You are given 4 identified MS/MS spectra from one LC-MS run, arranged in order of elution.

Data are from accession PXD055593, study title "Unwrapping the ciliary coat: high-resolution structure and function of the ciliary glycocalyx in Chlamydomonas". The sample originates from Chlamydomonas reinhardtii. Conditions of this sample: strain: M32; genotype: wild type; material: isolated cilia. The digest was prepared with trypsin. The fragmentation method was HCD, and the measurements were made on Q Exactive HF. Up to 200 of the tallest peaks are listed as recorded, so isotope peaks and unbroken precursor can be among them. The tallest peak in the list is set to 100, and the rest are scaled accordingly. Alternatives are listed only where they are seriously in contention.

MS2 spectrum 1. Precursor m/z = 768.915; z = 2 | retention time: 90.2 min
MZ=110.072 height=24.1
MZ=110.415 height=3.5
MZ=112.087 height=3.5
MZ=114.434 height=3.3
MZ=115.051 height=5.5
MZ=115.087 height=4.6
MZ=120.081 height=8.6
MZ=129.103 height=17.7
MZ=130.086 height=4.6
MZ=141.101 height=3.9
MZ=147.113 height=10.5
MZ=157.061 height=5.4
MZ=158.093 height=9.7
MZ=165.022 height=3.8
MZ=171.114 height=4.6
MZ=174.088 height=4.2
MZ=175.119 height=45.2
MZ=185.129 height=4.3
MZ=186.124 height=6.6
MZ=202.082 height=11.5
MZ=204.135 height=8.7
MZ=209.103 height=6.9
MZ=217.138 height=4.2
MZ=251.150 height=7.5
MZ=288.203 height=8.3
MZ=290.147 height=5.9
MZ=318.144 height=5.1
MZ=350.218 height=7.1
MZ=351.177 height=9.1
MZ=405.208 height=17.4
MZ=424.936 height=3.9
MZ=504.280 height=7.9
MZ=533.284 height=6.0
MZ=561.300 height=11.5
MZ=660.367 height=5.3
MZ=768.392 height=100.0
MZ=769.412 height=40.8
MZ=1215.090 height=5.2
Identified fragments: 110.072 = H immonium | 129.103 = y1-H2O | 130.086 = y1-NH3 | 147.113 = y1 | 174.088 = a2 | 186.124 = y2-H2O | 202.082 = b2 | 204.135 = y2 | 405.208 = y5 | 504.280 = y6 | 561.300 = y7 | 660.367 = y8
Top candidate: SNPSGHALLVGVGGSGK
Probability correct: 0.90
Other contenders: none in contention

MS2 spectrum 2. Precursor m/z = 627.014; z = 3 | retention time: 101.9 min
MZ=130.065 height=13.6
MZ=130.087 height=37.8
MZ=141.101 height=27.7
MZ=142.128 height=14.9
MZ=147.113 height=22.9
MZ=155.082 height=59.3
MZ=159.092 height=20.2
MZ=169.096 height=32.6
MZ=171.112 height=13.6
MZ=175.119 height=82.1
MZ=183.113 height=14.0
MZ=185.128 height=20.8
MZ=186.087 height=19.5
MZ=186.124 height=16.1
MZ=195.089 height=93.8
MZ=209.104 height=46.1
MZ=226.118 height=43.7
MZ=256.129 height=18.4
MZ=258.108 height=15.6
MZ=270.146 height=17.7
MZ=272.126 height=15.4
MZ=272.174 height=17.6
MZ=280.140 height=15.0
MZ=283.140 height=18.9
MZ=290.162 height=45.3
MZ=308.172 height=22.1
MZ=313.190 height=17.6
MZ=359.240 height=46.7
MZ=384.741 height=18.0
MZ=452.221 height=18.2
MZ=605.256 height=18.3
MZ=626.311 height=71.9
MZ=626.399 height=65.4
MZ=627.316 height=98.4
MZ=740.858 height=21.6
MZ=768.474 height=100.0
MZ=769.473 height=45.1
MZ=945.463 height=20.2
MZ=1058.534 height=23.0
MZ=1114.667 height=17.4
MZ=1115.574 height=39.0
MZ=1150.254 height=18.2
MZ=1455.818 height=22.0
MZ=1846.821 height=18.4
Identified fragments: 155.082 = b2 | 175.119 = y1 | 186.087 = GAG internal | 226.118 = b3 | 256.129 = PAS internal | 258.108 = AAD internal | 272.174 = y2 | 283.140 = b4 | 384.741 = y7 2+ | 768.474 = y7 | 769.473 = y7 isotope | 1114.667 = y10
Top candidate: PGAGAADAGPAFKPASLKPR
Probability correct: 0.90
Other contenders: none in contention

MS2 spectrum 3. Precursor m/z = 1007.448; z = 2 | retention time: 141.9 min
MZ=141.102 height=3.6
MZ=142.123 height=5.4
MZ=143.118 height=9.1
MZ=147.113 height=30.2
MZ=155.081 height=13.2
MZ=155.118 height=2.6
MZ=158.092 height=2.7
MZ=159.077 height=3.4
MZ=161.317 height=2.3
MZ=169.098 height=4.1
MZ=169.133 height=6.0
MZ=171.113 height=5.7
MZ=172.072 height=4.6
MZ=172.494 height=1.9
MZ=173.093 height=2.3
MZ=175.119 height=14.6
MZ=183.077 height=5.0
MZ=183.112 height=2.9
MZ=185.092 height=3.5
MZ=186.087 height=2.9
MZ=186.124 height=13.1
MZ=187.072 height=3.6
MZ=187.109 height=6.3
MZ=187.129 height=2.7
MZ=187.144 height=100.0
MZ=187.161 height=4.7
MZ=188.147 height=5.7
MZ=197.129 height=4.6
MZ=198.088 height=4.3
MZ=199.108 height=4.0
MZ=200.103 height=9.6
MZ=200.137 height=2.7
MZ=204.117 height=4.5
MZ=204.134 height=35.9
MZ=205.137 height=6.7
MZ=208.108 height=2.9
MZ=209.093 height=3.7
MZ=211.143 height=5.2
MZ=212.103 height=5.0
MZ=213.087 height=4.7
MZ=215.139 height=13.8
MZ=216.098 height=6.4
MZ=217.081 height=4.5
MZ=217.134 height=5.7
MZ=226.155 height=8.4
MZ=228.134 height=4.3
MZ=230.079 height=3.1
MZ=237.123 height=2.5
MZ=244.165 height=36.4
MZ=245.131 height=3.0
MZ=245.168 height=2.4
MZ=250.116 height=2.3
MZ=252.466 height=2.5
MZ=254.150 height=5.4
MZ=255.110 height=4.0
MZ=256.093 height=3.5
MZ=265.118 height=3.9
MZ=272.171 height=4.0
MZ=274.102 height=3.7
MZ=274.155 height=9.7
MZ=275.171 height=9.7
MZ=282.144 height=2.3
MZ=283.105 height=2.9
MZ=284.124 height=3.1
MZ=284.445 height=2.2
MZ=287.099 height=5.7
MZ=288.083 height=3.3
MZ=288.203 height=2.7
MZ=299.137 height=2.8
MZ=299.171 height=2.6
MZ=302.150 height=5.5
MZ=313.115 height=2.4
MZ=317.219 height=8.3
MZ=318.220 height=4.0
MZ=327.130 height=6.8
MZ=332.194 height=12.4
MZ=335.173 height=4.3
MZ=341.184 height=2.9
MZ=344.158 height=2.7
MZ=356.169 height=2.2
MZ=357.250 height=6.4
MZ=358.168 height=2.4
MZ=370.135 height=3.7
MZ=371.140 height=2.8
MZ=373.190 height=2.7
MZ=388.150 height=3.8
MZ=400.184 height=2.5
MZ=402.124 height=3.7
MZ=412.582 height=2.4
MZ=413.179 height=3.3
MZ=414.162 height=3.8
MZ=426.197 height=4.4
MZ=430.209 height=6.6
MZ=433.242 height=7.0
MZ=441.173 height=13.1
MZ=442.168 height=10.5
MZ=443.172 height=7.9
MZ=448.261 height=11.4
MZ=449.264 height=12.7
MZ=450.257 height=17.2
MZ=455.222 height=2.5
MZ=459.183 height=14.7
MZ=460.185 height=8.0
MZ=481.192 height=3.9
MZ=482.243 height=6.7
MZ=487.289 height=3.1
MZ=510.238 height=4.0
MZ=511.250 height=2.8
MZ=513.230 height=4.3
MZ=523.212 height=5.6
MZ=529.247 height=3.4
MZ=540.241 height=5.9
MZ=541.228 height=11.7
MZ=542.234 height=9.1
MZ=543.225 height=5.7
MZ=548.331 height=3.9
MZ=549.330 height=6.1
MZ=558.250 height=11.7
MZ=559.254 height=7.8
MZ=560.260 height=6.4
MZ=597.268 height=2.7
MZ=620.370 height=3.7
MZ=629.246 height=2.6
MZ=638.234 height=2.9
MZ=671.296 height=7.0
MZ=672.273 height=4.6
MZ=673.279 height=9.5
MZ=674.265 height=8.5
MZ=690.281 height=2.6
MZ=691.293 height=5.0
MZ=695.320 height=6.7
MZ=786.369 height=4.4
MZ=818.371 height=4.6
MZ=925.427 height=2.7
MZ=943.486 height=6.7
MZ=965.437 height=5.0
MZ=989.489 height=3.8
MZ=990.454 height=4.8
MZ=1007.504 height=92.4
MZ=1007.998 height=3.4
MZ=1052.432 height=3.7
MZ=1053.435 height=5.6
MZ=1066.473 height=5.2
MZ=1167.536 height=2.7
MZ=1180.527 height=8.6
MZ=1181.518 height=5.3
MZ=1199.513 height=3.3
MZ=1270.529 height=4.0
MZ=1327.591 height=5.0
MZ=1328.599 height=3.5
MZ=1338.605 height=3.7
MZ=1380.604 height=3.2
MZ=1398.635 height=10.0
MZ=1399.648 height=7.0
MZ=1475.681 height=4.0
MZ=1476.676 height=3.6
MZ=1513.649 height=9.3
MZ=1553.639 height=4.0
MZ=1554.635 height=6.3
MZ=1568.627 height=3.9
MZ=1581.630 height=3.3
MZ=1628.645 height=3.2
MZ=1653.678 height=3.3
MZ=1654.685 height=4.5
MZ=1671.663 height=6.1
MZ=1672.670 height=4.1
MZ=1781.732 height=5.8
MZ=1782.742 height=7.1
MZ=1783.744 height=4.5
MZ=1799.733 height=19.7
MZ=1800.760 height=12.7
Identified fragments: 143.118 = IG-CO internal | 147.113 = y1 | 159.077 = TG internal | 171.113 = IG internal | 172.072 = GGG internal | 186.087 = GAG internal | 186.124 = y2-H2O | 187.072 = DA internal | 187.109 = y2-NH3 | 187.129 = y2-H2O isotope | 187.144 = a2 | 188.147 = a2 isotope | 197.129 = b2-H2O | 198.088 = NT-H2O internal | 204.134 = y2 | 205.137 = y2 isotope | 215.139 = b2 | 216.098 = NT internal | 228.134 = IGG internal | 230.079 = GGD internal | 244.165 = a3 | 245.168 = a3 isotope | 254.150 = b3-H2O | 275.171 = y3 | 287.099 = GGGD internal | 288.083 = GDD internal | 332.194 = y4 | 433.242 = y5 | 510.238 = FNTF internal | 671.296 = y7 | 691.293 = y13-NH3 2+ | 818.371 = y8 | 965.437 = y9 | 1066.473 = y10 | 1180.527 = y11 | 1327.591 = y12 | 1328.599 = y12 isotope | 1380.604 = y13-H2O | 1398.635 = y13 | 1399.648 = y13 isotope | 1513.649 = y14 | 1581.630 = b15 | 1781.732 = y18-H2O | 1782.742 = y18-NH3 | 1783.744 = y18-NH3 isotope | 1799.733 = y18
Top candidate: TIGGGDDAFNTFFSETGAGK + a sodium ion in place of a proton (+21.982 Da) (site open)
Probability correct: 0.90
Other contenders: none in contention

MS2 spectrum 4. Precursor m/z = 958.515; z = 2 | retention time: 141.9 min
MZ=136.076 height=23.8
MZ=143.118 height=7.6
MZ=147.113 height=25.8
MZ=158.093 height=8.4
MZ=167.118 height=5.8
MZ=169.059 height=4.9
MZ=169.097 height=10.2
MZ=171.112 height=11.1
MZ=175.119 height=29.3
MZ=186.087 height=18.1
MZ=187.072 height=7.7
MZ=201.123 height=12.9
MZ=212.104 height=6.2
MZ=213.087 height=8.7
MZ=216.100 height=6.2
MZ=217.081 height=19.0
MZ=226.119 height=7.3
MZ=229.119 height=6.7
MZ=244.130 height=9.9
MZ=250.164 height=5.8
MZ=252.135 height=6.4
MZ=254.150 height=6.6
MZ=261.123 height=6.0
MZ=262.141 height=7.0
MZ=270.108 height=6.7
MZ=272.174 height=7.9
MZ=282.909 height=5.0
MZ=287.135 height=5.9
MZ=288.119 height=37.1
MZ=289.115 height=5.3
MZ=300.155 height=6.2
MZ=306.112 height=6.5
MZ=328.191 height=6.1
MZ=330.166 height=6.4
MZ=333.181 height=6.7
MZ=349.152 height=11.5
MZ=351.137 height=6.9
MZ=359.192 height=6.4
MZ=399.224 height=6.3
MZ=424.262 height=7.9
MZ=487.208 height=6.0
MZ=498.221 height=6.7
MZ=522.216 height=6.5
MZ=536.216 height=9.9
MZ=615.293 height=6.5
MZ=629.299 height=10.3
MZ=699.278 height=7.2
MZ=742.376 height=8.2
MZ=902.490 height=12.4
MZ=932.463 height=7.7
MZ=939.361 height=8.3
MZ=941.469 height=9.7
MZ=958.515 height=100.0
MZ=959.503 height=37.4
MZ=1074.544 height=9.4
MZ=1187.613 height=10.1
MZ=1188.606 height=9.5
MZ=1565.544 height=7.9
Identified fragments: 147.113 = y1 | 217.081 = b2 | 244.130 = y2-H2O | 262.141 = y2 | 270.108 = b3-H2O | 288.119 = b3 | 300.155 = AVE internal | 333.181 = y3 | 399.224 = AVEV internal | 498.221 = b5-H2O | 615.293 = b6 | 932.463 = y9 | 1074.544 = y11 | 1187.613 = y12 | 1188.606 = y12 isotope
Top candidate: TDAVEVLLAAGADKDIADK as its M+1 isotope
Probability correct: 0.99
Other contenders: none in contention